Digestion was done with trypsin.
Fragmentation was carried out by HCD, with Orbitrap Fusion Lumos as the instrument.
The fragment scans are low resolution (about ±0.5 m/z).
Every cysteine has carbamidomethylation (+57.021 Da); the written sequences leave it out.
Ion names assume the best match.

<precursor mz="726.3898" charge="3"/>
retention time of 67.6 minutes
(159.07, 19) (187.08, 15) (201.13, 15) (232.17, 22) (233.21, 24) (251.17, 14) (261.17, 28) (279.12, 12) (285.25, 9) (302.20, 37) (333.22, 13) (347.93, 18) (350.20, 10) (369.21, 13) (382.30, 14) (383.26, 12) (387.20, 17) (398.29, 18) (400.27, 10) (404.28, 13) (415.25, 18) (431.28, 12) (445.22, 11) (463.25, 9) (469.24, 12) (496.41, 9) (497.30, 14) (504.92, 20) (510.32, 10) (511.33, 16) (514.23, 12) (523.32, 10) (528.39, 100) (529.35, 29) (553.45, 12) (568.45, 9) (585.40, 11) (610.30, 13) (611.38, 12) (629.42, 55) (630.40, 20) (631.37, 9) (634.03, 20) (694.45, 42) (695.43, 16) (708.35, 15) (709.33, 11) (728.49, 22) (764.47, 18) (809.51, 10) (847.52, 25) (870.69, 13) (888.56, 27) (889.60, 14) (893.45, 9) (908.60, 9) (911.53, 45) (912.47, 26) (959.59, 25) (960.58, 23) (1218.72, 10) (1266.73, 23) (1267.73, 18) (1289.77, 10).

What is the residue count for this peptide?
Its length is 20 residues.

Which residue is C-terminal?
K = lysine.

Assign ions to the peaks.
159.07: a2
187.08: b2
261.17: y2
302.20: b3
387.20: a4
415.25: b4
431.28: y4
504.92: b9^2+
510.32: y5-H2O
511.33: y5-NH3
514.23: b5
528.39: y5
529.35: y5 iso1
553.45: b10^2+
585.40: y11^2+
629.42: y6
630.40: y6 iso1
634.03: y12^2+
728.49: y7
764.47: b7
888.56: y8
889.60: y8 iso1
893.45: b8-H2O or b17-H2O^2+
911.53: b8
912.47: b8 iso1
959.59: y9
1218.72: b11
1266.73: y12
1267.73: y12 iso1
1289.77: b12

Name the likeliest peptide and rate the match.
ADDLVIHFPPLACVTPGLNK
Probability: 0.99

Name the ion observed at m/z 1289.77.
What appears at m/z 1289.77 is b12, namely the first 12 residues (ADDLVIHFPPLA), charge 1+.